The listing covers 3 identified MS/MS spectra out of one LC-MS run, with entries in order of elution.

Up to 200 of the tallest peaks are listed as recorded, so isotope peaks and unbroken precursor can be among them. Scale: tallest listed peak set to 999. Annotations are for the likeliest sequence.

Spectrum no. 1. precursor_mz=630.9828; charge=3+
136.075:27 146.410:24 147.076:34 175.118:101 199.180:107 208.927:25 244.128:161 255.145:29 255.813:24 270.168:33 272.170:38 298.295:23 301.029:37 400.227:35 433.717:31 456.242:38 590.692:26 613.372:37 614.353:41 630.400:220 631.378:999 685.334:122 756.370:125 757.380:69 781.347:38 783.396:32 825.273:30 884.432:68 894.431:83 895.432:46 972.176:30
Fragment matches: 175.118 [y1] | 272.170 [y2] | 400.227 [y3] | 685.334 [y6] | 756.370 [y7] | 884.432 [y8] | 894.431 [b8] | 255.145 [y2-17] | 199.180 [a2] | 757.380 [y7 M+1] | 895.432 [b8 M+1]
Best hit: IITDHEGQIQAGNNQPR
Certainty: 0.90
Modified residues: none | Formula: C78H127N27O28 | Matched intensity: 30% | Bonds covered: 7 of 16

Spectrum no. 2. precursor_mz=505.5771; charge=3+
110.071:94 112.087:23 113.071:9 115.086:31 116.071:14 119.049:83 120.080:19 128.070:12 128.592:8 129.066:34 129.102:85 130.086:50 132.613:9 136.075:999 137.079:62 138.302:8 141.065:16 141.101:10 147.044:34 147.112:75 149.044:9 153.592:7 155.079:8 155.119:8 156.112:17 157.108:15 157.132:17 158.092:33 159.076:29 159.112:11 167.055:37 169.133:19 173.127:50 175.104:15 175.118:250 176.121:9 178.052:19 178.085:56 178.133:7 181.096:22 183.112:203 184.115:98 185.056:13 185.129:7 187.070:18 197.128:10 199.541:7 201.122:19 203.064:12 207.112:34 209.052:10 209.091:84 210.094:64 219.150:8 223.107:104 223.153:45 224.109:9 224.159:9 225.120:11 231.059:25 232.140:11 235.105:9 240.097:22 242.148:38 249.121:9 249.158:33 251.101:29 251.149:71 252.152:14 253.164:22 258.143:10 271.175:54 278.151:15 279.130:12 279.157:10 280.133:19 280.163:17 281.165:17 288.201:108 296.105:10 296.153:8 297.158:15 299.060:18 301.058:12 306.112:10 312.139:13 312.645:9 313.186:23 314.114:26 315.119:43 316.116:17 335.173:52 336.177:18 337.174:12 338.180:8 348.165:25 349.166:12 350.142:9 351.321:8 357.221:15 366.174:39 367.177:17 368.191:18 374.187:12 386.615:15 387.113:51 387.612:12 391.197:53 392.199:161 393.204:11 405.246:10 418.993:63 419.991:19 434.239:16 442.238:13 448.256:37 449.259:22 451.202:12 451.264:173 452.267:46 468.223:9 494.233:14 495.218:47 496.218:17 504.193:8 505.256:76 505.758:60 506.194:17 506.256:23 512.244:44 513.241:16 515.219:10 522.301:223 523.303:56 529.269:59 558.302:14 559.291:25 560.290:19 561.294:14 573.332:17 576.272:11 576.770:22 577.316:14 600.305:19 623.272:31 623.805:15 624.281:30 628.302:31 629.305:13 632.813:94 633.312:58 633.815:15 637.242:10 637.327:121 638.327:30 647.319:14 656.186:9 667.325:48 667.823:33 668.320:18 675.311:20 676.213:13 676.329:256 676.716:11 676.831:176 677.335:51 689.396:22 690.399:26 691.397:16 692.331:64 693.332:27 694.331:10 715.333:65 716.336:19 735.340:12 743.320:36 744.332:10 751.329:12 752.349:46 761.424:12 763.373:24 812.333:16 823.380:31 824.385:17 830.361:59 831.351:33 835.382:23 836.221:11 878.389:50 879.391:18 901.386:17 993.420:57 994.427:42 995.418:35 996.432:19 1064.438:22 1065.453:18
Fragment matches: 175.118 [y1] | 288.201 [y2] | 451.264 [y3] | 522.301 [y4] | 637.327 [y5] | 752.349 [y6] | 823.380 [y7] | 576.272 [y10(2+)] | 632.813 [y11(2+)] | 676.329 [y12(2+)] | 251.101 [b2] | 692.331 [b6] | 763.373 [b7] | 878.389 [b8] | 993.420 [b9] | 157.108 [y1-18] | 158.092 [y1-17] | 271.175 [y2-17] | 434.239 [y3-17] | 623.805 [y11-18(2+)] | 667.325 [y12-18(2+)] | 559.291 [b5-18] | 675.311 [b6-17] | 223.107 [a2] | 159.076 [internal DA-28] | 173.127 [internal SI-28] | 183.112 [internal SI-18] | 187.070 [internal DA] | 201.122 [internal SI] | 203.064 [internal DD-28] | 207.112 [internal AY-28] | 231.059 [internal DD] | 235.105 [internal AY] | 357.221 [internal SIR] | 442.238 [internal IRGD] | 112.087 [imm R-17] | 136.075 [imm Y] | 137.079 [imm Y M+1] | 176.121 [y1 M+1] | 224.109 [a2 M+1] | 452.267 [y3 M+1] | 523.303 [y4 M+1] | 560.290 [b5-18 M+1] | 561.294 [b5-18 M+2] | 633.312 [y11(2+) M+1] | 633.815 [y11(2+) M+2] | 638.327 [y5 M+1] | 667.823 [y12-18(2+) M+1] | 668.320 [y12-18(2+) M+2] | 676.831 [y12(2+) M+1] | 677.335 [y12(2+) M+2] | 693.332 [b6 M+1] | 694.331 [b6 M+2] | 824.385 [y7 M+1] | 879.391 [b8 M+1] | 994.427 [b9 M+1]
Best hit: YSIRGDADDAYIR
Certainty: 0.99
Modified residues: none | Formula: C65H99N19O23 | Matched intensity: 53% | Bonds covered: 10 of 12
Apparently also in the isolation window: HLDEQQAIQIGMK (3+), giving 147.112 [y1] | 251.149 [b2] | 278.151 [y2] | 335.173 [y3] | 366.174 [b3] | 448.256 [y4] | 495.218 [b4] | 623.272 [b5] | 689.396 [y6] | 751.329 [b6]

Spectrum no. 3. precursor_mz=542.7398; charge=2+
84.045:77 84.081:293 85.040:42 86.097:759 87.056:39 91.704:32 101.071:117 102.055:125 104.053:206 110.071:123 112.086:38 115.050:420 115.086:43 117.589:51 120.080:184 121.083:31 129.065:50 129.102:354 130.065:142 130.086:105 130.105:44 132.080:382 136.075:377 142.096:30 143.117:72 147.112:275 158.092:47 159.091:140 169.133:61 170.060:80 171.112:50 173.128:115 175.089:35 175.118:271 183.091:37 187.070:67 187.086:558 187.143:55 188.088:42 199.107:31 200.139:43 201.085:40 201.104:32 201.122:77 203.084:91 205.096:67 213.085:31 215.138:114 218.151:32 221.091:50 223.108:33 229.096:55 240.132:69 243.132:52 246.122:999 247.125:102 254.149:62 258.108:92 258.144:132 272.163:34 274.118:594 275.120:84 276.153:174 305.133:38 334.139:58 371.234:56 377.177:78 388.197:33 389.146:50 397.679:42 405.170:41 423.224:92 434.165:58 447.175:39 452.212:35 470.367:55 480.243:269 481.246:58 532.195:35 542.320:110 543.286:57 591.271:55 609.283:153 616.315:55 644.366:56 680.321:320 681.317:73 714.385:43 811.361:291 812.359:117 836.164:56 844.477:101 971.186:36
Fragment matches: 147.112 [y1] | 276.153 [y2] | 423.224 [y3] | 480.243 [y4] | 609.283 [y5] | 680.321 [y6] | 811.361 [y7] | 274.118 [b2] | 129.102 [y1-18] | 130.086 [y1-17] | 258.144 [y2-18] | 591.271 [y5-18] | 246.122 [a2] | 258.108 [internal AEG] | 334.139 [internal EGF] | 389.146 [internal MAEG] | 84.045 [imm E-18] | 84.081 [imm K-17] | 102.055 [imm E] | 104.053 [imm M] | 120.080 [imm F] | 159.091 [imm W] | 121.083 [imm F M+1] | 130.105 [y1-18 M+1] | 247.125 [a2 M+1] | 275.120 [b2 M+1] | 481.246 [y4 M+1] | 812.359 [y7 M+1]
Best hit: SWMAEGFEK
Certainty: 0.99
Modified residues: none | Formula: C49H69N11O15S | Matched intensity: 47% | Bonds covered: 7 of 8

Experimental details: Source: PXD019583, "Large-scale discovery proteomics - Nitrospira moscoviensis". The sample was taken from Nitrospira moscoviensis. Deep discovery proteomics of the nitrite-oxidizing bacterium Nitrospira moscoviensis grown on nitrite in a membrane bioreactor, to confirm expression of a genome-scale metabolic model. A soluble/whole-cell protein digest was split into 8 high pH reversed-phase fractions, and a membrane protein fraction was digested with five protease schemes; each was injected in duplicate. Sample details: run type: fraction series; strain: M-1; genome: NZ_CP011801.1; material: cells; medium: NOB mineral salts medium with nitrite; setting: membrane bioreactor, steady state; extract: soluble protein fraction, high pH reversed-phase fractionated; fraction: high pH fraction 3. Protease used: trypsin. Acquisition instrument: Q Exactive.